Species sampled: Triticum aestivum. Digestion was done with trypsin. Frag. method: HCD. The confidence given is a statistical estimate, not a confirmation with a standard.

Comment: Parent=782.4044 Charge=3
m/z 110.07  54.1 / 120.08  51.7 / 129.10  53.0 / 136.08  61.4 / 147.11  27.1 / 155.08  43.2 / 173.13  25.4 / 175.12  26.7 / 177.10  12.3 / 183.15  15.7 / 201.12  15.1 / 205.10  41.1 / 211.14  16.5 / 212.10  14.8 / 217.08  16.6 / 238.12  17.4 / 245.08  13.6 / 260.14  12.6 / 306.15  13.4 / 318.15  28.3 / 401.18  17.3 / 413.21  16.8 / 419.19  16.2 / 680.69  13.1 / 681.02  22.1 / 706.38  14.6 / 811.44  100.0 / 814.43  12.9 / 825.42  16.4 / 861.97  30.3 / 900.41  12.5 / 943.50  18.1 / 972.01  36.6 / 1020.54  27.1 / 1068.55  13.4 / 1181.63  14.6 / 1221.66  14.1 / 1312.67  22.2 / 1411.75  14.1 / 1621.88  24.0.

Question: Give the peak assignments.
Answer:
110.07  imm. H
120.08  imm. F
129.10  y1-H2O
136.08  imm. Y
147.11  y1
155.08  int. PG
173.13  int. IS-CO
177.10  a2
183.15  int. PI-CO
201.12  int. IS
205.10  b2
211.14  int. PI
217.08  int. SE
306.15  b3
318.15  int. PGY
413.21  y3
419.19  int. TPGY
680.69  y18+++
681.02  y18+++ isotope
706.38  y12++
811.44  y14++
825.42  y7
861.97  y15++
943.50  y16++
972.01  y17++
1020.54  y18++
1068.55  y9
1181.63  y10
1312.67  y11
1411.75  y12
1621.88  y14

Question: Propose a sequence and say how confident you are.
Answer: {"FGTPGYTPIVMISRPVSEHEK": 0.99}